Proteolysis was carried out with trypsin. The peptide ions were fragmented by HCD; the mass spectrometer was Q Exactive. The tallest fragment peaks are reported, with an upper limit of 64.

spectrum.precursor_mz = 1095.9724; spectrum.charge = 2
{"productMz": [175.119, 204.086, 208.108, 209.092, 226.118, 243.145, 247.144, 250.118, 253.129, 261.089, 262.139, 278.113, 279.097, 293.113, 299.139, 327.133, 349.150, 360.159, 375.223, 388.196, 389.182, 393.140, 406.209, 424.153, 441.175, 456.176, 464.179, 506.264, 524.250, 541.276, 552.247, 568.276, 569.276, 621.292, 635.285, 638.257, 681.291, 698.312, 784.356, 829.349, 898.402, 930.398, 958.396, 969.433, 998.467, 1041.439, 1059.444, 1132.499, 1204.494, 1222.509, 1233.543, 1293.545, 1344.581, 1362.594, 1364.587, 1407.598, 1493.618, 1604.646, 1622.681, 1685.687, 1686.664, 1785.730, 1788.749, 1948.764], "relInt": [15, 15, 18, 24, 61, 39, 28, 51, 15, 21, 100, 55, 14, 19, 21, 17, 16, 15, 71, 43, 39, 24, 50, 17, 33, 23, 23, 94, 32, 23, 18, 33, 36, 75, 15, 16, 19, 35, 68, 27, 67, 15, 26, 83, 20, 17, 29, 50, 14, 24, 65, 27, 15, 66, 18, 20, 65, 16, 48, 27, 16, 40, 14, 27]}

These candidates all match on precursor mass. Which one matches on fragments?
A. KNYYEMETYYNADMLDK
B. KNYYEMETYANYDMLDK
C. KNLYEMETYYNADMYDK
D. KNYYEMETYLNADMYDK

KNYYEMETYANYDMLDK, option B.

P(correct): 0.99
Ions assigned: 226.12 b(2)-NH3+; 243.15 b(2)+; 250.12 internal-NY-CO; 261.09 internal-EM; 262.14 y(2)+; 278.11 internal-NY; 279.10 internal-YD; 293.11 internal-YE; 299.14 internal-YY-CO; 327.13 internal-YY; 349.15 internal-YAN; 360.16 internal-DML; 375.22 y(3)+; 388.20 b(3)-H2O+; 389.18 b(3)-NH3+; 393.14 internal-NYD; 406.21 b(3)+; 424.15 internal-YEM; 441.18 internal-NYY; 456.18 internal-YYE; 464.18 internal-ANYD; 506.26 y(4)+; 541.28 a(4)+; 552.25 b(4)-NH3+; 569.28 b(4)+; 621.29 y(5)+; 681.29 b(5)-NH3+; 698.31 b(5)+; 784.36 y(6)+; 829.35 b(6)+; 898.40 y(7)+; 930.40 a(7)+; 958.40 b(7)+; 969.43 y(8)+; 1041.44 b(8)-H2O+; 1059.44 b(8)+; 1132.50 y(9)+; 1204.49 b(9)-H2O+; 1222.51 b(9)+; 1233.54 y(10)+; 1293.55 b(10)+; 1344.58 y(11)-H2O+; 1362.59 y(11)+; 1407.60 b(11)+; 1493.62 y(12)+; 1604.65 y(13)-H2O+; 1622.68 y(13)+; 1685.69 b(13)+; 1785.73 y(14)+